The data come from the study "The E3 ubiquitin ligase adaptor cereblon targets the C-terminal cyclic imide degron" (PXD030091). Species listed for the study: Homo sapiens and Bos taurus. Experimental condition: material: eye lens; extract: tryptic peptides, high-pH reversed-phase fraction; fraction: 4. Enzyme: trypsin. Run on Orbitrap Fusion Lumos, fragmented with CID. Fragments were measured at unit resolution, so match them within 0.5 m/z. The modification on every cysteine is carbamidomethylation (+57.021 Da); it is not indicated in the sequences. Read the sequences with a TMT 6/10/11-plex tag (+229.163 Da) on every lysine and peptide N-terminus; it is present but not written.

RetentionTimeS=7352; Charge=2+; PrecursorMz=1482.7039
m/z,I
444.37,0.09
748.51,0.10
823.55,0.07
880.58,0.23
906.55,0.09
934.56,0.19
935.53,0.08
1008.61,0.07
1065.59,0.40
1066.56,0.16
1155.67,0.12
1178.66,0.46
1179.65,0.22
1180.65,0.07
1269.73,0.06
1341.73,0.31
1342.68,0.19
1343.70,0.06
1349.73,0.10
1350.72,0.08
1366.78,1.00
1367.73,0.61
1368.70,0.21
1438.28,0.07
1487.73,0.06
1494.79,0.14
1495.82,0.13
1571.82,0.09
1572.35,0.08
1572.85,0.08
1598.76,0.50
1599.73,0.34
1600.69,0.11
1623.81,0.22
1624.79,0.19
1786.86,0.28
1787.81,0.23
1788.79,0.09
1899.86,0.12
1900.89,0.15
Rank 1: VDSGCWMLYEQPNFQGPQYFLR - 50%; alternatively VDSGCWMIYEQPNFQGPQYFLR - 50%
Measured neutral mass: 2963.393 Da
What each peak is for the first candidate:
| m/z | ion |
|---|---|
| 823.55 | y6 |
| 880.58 | y7 |
| 1008.61 | y8 |
| 1155.67 | y9 |
| 1269.73 | y10 |
| 1366.78 | y11 |
| 1494.79 | y12 |
| 1623.81 | y13 |
| 1786.86 | y14 |
| 1899.86 | y15 |
| 444.37 | b2 |
| 748.51 | b5 |
| 934.56 | b6 |
| 1065.59 | b7 |
| 1178.66 | b8 |
| 1341.73 | b9 |
| 1598.76 | b11 |
| 1349.73 | y11-NH3 |
| 906.55 | a6 |
| 935.53 | b6 iso1 |
| 1066.56 | b7 iso1 |
| 1179.65 | b8 iso1 |
| 1342.68 | b9 iso1 |
| 1350.72 | y11-NH3 iso1 |
| 1367.73 | y11 iso1 |
| 1495.82 | y12 iso1 |
| 1599.73 | b11 iso1 |
| 1624.79 | y13 iso1 |
| 1787.81 | y14 iso1 |
| 1900.89 | y15 iso1 |